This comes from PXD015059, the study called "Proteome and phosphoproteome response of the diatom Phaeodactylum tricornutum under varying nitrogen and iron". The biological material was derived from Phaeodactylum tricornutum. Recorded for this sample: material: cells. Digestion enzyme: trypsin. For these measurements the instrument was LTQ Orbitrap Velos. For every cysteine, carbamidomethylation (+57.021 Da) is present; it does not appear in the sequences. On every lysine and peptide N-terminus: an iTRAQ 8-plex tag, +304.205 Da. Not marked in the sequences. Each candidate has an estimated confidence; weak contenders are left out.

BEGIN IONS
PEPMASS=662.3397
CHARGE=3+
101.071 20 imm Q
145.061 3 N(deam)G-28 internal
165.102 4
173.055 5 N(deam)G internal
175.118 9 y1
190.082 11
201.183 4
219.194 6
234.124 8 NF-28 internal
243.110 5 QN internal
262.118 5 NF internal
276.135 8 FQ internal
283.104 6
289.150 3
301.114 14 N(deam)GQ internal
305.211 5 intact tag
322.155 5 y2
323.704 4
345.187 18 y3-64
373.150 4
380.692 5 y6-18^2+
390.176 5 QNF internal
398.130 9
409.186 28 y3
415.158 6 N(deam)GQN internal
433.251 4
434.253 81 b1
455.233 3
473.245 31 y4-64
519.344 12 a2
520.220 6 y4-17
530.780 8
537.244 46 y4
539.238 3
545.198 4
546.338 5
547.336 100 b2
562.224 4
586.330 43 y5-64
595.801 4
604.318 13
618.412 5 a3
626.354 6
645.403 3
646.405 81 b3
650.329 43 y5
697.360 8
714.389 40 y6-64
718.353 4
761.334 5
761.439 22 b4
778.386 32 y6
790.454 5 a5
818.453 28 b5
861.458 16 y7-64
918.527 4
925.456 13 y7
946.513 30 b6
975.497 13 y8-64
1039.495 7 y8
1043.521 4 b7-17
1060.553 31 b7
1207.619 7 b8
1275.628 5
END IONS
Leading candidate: EIVN(deam)GQNFQIQSM(ox)R, confident
Chemical formula: C77[13C]7H137N24[15N]O28S
Calculated mass: 1983.9991 Da
Error: -0.9 ppm
Intensity explained: 86%
Backbone bonds with an ion: 13 of 13
Species: Phaeodactylum tricornutum
Neutral mass: 1983.997 Da
Stretches of unproven order: none